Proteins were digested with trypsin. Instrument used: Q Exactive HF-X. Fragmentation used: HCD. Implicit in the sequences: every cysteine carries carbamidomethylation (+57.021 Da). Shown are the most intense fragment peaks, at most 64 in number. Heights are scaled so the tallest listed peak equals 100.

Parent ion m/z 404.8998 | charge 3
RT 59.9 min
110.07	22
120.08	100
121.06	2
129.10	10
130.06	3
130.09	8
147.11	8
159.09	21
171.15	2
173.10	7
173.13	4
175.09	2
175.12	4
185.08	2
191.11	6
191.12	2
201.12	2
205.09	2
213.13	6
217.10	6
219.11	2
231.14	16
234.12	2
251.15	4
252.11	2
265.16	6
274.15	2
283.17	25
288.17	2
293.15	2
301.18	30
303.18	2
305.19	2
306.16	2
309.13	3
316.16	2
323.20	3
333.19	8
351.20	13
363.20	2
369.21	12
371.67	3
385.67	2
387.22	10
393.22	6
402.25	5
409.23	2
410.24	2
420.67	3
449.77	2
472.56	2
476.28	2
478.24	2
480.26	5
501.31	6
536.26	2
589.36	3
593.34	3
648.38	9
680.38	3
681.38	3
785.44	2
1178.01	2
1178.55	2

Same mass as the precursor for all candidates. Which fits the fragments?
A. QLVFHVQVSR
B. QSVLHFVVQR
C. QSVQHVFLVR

QSVLHFVVQR, choice B. Count of matched b and y ions: 2 for A, 8 for B and 2 for C.

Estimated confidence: 0.99
Fragment matches:
110.07,imm H
120.08,imm F
175.12,y(1)
274.15,b(5)-H2O(2+)
303.18,y(2)
393.22,y(6)(2+)
402.25,y(3)
410.24,b(4)-H2O
449.77,y(7)(2+)
501.31,y(4)
648.38,y(5)
785.44,y(6)